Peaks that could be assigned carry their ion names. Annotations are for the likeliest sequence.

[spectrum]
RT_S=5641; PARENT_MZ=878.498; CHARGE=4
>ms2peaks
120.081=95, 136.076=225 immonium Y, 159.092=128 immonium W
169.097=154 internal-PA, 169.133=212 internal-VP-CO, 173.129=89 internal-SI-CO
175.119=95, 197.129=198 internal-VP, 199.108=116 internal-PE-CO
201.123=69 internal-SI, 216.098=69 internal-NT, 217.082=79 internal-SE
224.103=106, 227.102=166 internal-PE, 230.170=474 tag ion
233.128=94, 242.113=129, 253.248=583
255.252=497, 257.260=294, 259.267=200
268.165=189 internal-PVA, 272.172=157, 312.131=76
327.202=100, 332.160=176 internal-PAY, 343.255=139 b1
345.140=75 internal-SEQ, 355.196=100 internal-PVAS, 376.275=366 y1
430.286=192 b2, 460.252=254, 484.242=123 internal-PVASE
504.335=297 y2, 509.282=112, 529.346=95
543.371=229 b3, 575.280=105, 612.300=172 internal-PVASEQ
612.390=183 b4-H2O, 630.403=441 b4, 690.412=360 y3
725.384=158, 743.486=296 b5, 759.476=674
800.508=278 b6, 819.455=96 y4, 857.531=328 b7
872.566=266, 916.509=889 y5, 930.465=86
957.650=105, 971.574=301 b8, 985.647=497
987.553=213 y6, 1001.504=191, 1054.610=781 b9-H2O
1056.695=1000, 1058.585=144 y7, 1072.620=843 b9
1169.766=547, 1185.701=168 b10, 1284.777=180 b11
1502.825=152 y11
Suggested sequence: [+229.1629]-LSISLGGNTIVPVASEQLPAYLAAPEWQK[+229.1629] (99%)
Elemental formula: C156[13C]8H262N36[15N]2O46; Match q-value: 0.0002; Protein match: Uncharacterized protein (KIW84_071839, A0A9D4VKG7); Protein positions: 366-394; Taxon: Pisum sativum; Order not fixed by the main ion series: P12-L18, P19-L22

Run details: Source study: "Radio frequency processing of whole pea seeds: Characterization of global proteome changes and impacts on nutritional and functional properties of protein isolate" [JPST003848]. Species sampled: Lathyrus oleraceus subsp. oleraceus. Experimental condition: material: seed protein isolate. Digestion protease: trypsin. MS/MS acquired on Q Exactive.